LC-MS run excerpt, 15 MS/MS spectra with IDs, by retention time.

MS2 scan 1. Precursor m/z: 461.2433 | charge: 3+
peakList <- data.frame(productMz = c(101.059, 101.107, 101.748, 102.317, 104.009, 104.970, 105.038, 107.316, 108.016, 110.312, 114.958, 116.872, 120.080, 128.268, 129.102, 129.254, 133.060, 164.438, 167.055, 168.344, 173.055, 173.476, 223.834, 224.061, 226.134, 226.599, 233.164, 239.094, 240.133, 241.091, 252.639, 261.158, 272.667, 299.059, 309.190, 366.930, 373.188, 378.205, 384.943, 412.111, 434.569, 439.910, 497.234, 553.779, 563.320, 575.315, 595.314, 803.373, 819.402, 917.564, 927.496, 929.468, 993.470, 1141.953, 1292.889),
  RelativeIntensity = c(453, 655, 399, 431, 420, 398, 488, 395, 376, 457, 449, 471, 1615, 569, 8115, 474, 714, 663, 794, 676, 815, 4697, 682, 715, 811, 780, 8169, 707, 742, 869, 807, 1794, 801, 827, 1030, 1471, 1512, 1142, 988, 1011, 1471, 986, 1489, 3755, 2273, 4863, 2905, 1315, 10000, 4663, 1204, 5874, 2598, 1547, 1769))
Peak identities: y1 at 133.060, y5 at 575.315, y7 at 819.402, y9 at 993.470, y9^2+ at 497.234, y10^2+ at 553.779, b5 at 563.320, y2-17 at 173.055, y9-64 at 929.468, a1 at 101.107, p-64^3+ at 439.910, internal PM(+15.99)K at 373.188, imm F at 120.080
Interpretation: KFISSPM(+15.99)KEKGN
Confidence in the match: fairly confident

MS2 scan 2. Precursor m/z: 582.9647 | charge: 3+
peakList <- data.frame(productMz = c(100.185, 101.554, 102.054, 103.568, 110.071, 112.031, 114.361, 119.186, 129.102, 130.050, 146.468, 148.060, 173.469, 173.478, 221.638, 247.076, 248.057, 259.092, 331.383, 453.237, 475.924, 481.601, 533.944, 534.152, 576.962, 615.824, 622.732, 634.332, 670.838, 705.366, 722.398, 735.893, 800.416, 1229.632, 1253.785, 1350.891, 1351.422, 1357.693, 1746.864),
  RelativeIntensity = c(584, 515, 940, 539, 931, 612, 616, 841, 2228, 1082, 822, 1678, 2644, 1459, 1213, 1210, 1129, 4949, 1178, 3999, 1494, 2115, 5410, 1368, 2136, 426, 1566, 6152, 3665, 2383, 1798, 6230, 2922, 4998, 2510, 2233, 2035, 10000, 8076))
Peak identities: y1 at 148.060, b5 at 634.332, b6 at 705.366, b11 at 1229.632, b12 at 1357.693, b13^2+ at 735.893, b14^2+ at 800.416, y1-18 at 130.050, y2-18 at 259.092, b12-17^2+ at 670.838, p-18^3+ at 576.962, p at 1746.864, imm E at 102.054, imm H at 110.071
Interpretation: KRFSDATSKAHQLEE
Confidence in the match: fairly confident

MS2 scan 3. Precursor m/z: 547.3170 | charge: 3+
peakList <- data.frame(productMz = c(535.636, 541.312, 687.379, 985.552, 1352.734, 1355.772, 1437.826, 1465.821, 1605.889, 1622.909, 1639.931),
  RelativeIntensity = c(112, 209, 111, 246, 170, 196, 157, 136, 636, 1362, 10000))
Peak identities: y6 at 687.379, y9 at 985.552, y12 at 1355.772, b12 at 1352.734, b13 at 1465.821, a13 at 1437.826, p-18^3+ at 541.312, p at 1639.931
Interpretation: QRKLEAARAAEQLR
Confidence in the match: fairly confident

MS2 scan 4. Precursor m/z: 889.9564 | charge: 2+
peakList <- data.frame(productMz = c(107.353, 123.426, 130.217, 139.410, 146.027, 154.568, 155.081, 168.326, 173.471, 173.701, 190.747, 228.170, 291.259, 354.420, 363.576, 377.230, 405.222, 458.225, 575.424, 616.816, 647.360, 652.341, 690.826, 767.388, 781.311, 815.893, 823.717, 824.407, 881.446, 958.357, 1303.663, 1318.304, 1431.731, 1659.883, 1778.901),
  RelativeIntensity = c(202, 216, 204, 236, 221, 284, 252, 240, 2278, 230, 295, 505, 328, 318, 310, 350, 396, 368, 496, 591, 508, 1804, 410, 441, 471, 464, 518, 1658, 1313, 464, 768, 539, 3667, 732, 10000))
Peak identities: b2 at 155.081, b4 at 405.222, b6 at 647.360, b11^2+ at 616.816, b12 at 1303.663, b12^2+ at 652.341, b13 at 1431.731, b15^2+ at 824.407, y4-18 at 458.225, b15-17^2+ at 815.893, a4 at 377.230, p-17^2+ at 881.446, p at 1778.901
Interpretation: GPIHKNQKDDVAQTDL
Confidence in the match: fairly confident

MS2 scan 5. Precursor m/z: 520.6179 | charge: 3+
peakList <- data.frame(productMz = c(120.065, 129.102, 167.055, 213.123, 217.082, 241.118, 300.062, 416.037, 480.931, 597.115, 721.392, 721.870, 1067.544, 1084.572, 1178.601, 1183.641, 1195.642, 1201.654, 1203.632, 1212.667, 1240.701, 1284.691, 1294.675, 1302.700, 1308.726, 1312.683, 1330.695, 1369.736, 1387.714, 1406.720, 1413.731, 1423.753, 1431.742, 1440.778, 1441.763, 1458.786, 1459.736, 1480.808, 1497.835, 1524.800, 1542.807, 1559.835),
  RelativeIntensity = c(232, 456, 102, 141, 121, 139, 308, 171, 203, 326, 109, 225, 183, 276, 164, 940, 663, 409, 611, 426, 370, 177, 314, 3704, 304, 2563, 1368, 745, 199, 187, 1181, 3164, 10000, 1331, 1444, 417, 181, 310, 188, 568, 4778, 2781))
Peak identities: y1 at 120.065, y10 at 1203.632, y11 at 1302.700, y12 at 1431.742, b10 at 1212.667, b12 at 1440.778, y2-18 at 217.082, y11-18 at 1284.691, y12-18 at 1413.731, b2-17 at 241.118, b10-17 at 1195.642, b11-17 at 1308.726, b12-17 at 1423.753, p at 1559.835
Interpretation: KEVLERTRAELDT
Confidence in the match: fairly confident

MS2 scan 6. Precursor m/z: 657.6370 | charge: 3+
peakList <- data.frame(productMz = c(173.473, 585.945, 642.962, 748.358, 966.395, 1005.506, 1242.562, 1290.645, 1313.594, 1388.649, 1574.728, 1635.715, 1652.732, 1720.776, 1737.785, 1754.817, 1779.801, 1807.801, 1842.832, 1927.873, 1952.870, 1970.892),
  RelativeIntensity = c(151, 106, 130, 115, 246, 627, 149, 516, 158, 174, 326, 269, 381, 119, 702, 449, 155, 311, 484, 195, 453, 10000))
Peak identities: y7 at 748.358, y9 at 1005.506, y11 at 1290.645, y14 at 1754.817, b7 at 966.395, b13 at 1652.732, y12-17 at 1388.649, y13-17 at 1574.728, y14-17 at 1737.785, b13-17 at 1635.715, b15-17 at 1807.801, p at 1970.892
Interpretation: SEYWDRETRSARDTAQ
Confidence in the match: fairly confident

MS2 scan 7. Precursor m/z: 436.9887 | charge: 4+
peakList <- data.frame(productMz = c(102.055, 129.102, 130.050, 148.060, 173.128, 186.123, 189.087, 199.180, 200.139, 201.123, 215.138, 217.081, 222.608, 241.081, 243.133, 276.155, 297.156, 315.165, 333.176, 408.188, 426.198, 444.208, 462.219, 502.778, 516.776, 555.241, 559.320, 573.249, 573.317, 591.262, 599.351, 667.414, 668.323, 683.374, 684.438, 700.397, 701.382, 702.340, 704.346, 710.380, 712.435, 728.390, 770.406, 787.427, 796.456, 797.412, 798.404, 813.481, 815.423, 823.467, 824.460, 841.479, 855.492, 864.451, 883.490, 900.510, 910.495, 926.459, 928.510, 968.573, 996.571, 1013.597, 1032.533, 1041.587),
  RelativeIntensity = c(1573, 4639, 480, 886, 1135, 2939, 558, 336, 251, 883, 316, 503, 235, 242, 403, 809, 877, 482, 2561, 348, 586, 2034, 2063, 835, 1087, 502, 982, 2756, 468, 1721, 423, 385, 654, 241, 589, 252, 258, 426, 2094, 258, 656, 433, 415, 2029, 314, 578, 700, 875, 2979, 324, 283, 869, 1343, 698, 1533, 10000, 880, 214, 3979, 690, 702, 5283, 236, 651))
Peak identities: y1 at 148.060, y2 at 276.155, y3 at 333.176, y4 at 462.219, y5 at 591.262, y6 at 704.346, b2 at 201.123, b6 at 701.382, b7 at 815.423, b8 at 928.510, b9 at 1041.587, y1-18 at 130.050, y3-18 at 315.165, y4-18 at 444.208, y4-18^2+ at 222.608, y5-18 at 573.249, b6-18 at 683.374, b7-18 at 797.412, b7-17 at 798.404, b8-18 at 910.495, a2 at 173.128, a7 at 787.427, a8 at 900.510, a9 at 1013.597, imm E at 102.055
Interpretation: LSEDKKNIILEEGKE
Confidence in the match: confident

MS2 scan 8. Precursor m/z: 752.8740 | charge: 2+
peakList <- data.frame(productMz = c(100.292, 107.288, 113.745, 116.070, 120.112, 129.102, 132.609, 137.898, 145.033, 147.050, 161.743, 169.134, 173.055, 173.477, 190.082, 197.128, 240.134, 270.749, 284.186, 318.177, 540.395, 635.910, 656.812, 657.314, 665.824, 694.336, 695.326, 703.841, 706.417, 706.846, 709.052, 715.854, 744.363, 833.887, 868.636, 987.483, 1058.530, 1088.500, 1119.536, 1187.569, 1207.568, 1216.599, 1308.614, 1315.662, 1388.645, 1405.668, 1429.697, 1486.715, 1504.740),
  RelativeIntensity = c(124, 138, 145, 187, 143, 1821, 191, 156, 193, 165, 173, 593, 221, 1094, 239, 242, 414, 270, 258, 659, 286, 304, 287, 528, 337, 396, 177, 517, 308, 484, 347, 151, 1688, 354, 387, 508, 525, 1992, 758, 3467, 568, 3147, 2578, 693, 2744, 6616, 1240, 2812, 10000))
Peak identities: y2 at 190.082, y3 at 318.177, y11 at 1207.568, y12 at 1308.614, y13 at 1405.668, b2 at 197.128, b9 at 987.483, b10 at 1058.530, b11 at 1187.569, b12 at 1315.662, b13 at 1429.697, y2-17 at 173.055, y13-17 at 1388.645, y13-18^2+ at 694.336, b13-17^2+ at 706.846, a2 at 169.134, p-17^2+ at 744.363, p at 1504.740
Interpretation: VPTDEARAFAEKNG
Confidence in the match: confident

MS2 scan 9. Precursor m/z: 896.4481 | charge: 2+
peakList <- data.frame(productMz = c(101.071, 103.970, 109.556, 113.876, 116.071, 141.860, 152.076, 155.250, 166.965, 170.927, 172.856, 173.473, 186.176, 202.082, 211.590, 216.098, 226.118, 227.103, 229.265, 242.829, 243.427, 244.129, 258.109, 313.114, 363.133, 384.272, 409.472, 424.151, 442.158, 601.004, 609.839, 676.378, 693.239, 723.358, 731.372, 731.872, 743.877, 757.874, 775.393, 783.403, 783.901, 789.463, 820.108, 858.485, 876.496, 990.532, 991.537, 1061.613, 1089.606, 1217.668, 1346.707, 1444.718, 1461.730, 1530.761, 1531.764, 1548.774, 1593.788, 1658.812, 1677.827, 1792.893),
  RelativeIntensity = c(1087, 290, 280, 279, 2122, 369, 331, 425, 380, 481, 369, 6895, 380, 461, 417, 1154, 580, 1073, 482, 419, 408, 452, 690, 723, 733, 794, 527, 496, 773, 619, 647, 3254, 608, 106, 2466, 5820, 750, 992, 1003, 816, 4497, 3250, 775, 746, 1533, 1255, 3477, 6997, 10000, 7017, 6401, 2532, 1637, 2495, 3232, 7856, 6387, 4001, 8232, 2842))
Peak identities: y1 at 116.071, y2 at 244.129, b3 at 384.272, b5 at 676.378, b6 at 789.463, b7 at 876.496, b8 at 990.532, b9 at 1089.606, b10 at 1217.668, b11 at 1346.707, b12 at 1461.730, b12^2+ at 731.372, b13 at 1548.774, y2-18 at 226.118, y2-17 at 227.103, b7-18 at 858.485, b12-17 at 1444.718, b13-18 at 1530.761, b14-18 at 1658.812, a9 at 1061.613, internal SN at 202.082, internal SQ at 216.098, internal QE at 258.109, imm Q at 101.071, b13-18 13C at 1531.764
Interpretation: RKVYELSNVQEDSQP
Confidence in the match: confident

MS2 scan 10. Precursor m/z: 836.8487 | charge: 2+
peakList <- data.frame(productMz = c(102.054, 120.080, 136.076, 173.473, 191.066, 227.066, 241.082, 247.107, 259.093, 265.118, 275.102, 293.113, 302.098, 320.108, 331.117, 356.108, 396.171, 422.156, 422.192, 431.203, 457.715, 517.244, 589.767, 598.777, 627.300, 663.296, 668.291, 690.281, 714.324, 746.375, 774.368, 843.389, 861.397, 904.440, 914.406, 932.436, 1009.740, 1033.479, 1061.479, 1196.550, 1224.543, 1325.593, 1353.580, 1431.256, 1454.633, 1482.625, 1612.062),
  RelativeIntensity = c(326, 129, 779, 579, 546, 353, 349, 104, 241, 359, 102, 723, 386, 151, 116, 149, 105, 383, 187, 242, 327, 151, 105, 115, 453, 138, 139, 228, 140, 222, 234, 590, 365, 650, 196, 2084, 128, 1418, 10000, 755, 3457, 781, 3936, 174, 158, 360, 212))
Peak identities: y2 at 191.066, y3 at 320.108, b5 at 627.300, b6 at 774.368, b7 at 861.397, b7^2+ at 431.203, b8 at 932.436, b9 at 1061.479, b10 at 1224.543, b11 at 1353.580, b12 at 1482.625, y3-18 at 302.098, b7-18 at 843.389, b8-18^2+ at 457.715, b11-18^2+ at 668.291, a6 at 746.375, a8 at 904.440, a9 at 1033.479, a10 at 1196.550, a11 at 1325.593, a12 at 1454.633, internal EE-18 at 241.082, internal EE at 259.093, internal EY-28 at 265.118, internal EY-18 at 275.102, internal EY at 293.113, internal EYE at 422.156, imm E at 102.054, imm F at 120.080, imm Y at 136.076
Interpretation: FAHRDFSAEYEEDG
Confidence in the match: confident

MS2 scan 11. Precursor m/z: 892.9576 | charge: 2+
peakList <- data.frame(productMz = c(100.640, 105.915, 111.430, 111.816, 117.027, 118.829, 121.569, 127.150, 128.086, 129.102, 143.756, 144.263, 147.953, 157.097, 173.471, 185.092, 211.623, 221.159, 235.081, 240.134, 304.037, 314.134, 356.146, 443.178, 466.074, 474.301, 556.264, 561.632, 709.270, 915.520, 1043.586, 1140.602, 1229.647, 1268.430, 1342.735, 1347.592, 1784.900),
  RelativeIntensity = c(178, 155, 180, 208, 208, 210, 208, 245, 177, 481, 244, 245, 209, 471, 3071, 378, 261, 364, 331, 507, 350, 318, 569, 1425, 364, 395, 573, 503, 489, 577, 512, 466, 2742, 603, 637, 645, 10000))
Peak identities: y4 at 474.301, y8 at 915.520, y9 at 1043.586, y11 at 1229.647, y12 at 1342.735, b2 at 185.092, b3 at 314.134, b4 at 443.178, b5 at 556.264, a2 at 157.097, p at 1784.900, internal PEE at 356.146
Interpretation: SPEEIDAQLQAEKQKA
Confidence in the match: fairly confident

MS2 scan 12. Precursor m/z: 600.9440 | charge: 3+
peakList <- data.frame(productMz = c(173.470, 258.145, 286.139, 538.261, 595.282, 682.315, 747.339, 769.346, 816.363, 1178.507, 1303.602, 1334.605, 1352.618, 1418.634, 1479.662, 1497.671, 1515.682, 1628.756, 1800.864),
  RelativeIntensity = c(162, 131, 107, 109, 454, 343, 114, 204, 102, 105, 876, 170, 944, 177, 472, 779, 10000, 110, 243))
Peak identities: y4 at 538.261, y5 at 595.282, y6 at 682.315, y7 at 769.346, y12 at 1303.602, y13 at 1418.634, y14 at 1515.682, y15 at 1628.756, b3 at 286.139, b14 at 1334.605, y14-18 at 1497.671, a3 at 258.145
Interpretation: DGIPDRFSGSSSGAERY
Confidence in the match: confident

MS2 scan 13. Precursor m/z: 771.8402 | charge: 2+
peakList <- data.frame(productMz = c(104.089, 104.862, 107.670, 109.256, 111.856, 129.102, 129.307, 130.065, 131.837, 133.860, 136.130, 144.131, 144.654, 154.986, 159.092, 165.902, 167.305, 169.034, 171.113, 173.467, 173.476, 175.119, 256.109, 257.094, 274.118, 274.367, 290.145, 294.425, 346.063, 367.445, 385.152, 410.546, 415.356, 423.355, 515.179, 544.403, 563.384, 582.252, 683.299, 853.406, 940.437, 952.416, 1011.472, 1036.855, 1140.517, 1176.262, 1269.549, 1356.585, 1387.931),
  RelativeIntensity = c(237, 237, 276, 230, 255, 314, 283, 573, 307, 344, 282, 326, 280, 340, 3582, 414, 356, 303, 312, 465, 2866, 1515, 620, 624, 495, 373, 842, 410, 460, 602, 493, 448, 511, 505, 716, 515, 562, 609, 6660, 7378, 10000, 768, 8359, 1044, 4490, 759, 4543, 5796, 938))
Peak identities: y1 at 175.119, y2 at 290.145, y4 at 582.252, y5 at 683.299, y7 at 853.406, y8 at 940.437, y9 at 1011.472, y10 at 1140.517, y11 at 1269.549, y12 at 1356.585, b2 at 274.118, b2-18 at 256.109, b3-18 at 385.152, internal GI at 171.113, imm W at 159.092
Interpretation: WSEEASGITYEDR
Confidence in the match: confident

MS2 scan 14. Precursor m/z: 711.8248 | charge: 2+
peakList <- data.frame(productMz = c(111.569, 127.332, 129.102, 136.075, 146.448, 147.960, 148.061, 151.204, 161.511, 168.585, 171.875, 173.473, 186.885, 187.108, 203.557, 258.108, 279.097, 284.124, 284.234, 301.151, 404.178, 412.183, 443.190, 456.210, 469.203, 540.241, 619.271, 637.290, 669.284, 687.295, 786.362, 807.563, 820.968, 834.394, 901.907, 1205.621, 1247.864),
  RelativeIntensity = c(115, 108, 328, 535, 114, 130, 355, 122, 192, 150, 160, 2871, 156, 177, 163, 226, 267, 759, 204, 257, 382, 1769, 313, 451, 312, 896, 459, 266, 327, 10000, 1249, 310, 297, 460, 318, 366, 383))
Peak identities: y1 at 148.061, y4 at 404.178, y7 at 687.295, y8 at 786.362, b2 at 279.097, y3-18 at 258.108, y7-18 at 669.284, b6-18 at 619.271, internal PGE at 284.124, internal PGEQ at 412.183, internal PGEQG at 469.203, internal PGEQGA at 540.241, imm Y at 136.075
Interpretation: YDGSTIVPGEQGAE
Confidence in the match: fairly confident

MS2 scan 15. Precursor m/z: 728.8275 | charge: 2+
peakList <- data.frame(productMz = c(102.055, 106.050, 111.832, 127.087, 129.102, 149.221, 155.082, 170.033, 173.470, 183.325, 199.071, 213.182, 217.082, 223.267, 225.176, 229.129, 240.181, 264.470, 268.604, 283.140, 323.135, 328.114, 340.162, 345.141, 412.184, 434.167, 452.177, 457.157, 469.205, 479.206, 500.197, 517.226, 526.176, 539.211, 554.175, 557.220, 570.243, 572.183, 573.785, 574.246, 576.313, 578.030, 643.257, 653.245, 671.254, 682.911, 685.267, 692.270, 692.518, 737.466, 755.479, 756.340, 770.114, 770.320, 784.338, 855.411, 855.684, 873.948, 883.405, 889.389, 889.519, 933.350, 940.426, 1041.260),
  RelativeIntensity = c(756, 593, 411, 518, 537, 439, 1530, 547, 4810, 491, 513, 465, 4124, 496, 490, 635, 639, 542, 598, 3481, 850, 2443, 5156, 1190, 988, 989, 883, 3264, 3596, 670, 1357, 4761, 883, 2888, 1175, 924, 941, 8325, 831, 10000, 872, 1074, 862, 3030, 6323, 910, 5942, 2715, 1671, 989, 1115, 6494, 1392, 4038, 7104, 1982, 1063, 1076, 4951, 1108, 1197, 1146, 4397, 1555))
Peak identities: y1 at 106.050, y5 at 517.226, y6 at 574.246, b5 at 570.243, b6 at 685.267, b7 at 784.338, b8 at 883.405, b9 at 940.426, y2-18 at 217.082, y3-18 at 345.141, y5-17 at 500.197, y6-17 at 557.220, a7 at 756.340, a8 at 855.411, internal PGQ at 283.140, internal PDD at 328.114, internal GPGQ at 340.162, internal PGQE at 412.184, internal PDDE at 457.157, internal PDDED at 572.183, internal PDDEDV at 671.254, imm E at 102.055
Interpretation: LPDDEDVVGPGQES
Confidence in the match: fairly confident

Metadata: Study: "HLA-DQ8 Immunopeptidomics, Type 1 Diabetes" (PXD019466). This one is from Homo sapiens. Peptides presented by HLA-DQ8 were immunopurified from one EBV-transformed B lymphoblastoid cell line to identify linear, spliced and modified peptides. The design is a single sample split into HPLC fractions, with no comparison between conditions. Sample conditions: material: B lymphoblastoid cells (EBV-transformed), HLA-DQ8 immunopurified peptides; extract: anti-HLA-DQ immunoaffinity, acid elution. Digestion protocol: none (no protease). Tandem mass spectra were obtained on Orbitrap Fusion.